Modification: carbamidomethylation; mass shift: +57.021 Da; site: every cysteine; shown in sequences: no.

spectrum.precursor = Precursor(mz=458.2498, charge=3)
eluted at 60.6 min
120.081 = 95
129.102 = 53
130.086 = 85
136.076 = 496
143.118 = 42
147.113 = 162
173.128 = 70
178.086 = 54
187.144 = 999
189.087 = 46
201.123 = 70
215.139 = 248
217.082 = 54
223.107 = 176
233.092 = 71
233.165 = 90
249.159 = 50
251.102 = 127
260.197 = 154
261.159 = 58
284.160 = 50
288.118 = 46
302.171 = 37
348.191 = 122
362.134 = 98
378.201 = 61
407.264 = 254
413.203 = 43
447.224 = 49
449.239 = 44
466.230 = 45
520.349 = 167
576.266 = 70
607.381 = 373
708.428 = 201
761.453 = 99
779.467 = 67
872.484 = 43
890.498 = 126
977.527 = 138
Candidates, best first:
1) TLYSEATSLFIK [confident, 99%]
Modifications: none
Elemental formula: C64H101N13O20
Backbone bonds with an ion: 9 of 11
From protein: Acyl-coenzyme A thioesterase THEM4 (THEM4, Q5T1C6)
Position in protein: 221-232
Protein's organism: Homo sapiens
Neutral mass: 1371.728 Da
Residues the ladder does not order: T1-L2, S4-E5
Fragment matches:
120.081: Imm-F
129.102: y1-H2O
130.086: y1-NH3
136.076: Imm-Y
147.113: y1
173.128: int. SL-CO
187.144: a2
189.087: int. TS
201.123: int. SL
215.139: b2
217.082: int. SE
223.107: int. YS-CO
233.092: int. YS-H2O
233.165: int. LF-CO
251.102: int. YS
260.197: y2
261.159: int. LF
284.160: int. TSL-H2O
288.118: int. SEA
302.171: int. TSL
348.191: int. SLF
378.201: b3
407.264: y3
447.224: b4-H2O
449.239: int. TSLF
520.349: y4
576.266: b5-H2O
607.381: y5
708.428: y6
761.453: y7-H2O
779.467: y7
890.498: y8-H2O
977.527: y9-H2O

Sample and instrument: The sample originates from Homo sapiens. Enzyme used for proteolysis: trypsin. The data were collected using HCD fragmentation.